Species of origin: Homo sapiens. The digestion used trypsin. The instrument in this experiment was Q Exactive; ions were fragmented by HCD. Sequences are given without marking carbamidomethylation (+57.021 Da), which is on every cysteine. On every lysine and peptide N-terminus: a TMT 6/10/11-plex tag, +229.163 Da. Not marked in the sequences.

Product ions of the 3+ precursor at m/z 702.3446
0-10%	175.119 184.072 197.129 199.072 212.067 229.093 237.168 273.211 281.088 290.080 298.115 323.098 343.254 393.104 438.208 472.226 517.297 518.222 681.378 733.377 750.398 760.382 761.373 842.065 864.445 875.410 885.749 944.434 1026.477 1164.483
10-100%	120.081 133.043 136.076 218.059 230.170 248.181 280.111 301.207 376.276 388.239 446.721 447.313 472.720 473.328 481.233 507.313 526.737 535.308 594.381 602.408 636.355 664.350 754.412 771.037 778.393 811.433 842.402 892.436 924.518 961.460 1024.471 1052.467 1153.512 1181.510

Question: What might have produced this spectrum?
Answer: {"ASFENNCEIGCFAK": 0.99}

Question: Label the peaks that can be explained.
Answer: imm F 120.08 | imm C(cam) 133.04 | int(GC) 218.06 | int(NN) 229.09 | tag ion 230.17 | a1 273.21 | int(CE) 290.08 | b1 301.21 | y1 376.28 | b2 388.24 | y2 447.31 | a3 507.31 | b3-H2O 517.30 | b3 535.31 | y3 594.38 | a4 636.36 | b4 664.35 | a5 750.40 | y4 754.41 | b5-H2O 760.38 | b5-NH3 761.37 | b5 778.39 | y5 811.43 | a6 864.45 | b6-NH3 875.41 | b6 892.44 | y6 924.52 | a7 1024.47 | b7 1052.47 | a8 1153.51 | b8-NH3 1164.48 | b8 1181.51

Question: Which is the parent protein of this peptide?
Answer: Eukaryotic translation initiation factor 6 (EIF6, P56537), residues 5 to 18.

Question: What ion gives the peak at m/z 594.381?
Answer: mz=594.381; ion=y3; description=the last 3 residues (FAK), charge 1+

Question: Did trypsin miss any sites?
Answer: No, none.

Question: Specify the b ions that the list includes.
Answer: b1, b2, b3, b4, b5, b6, b7 and b8.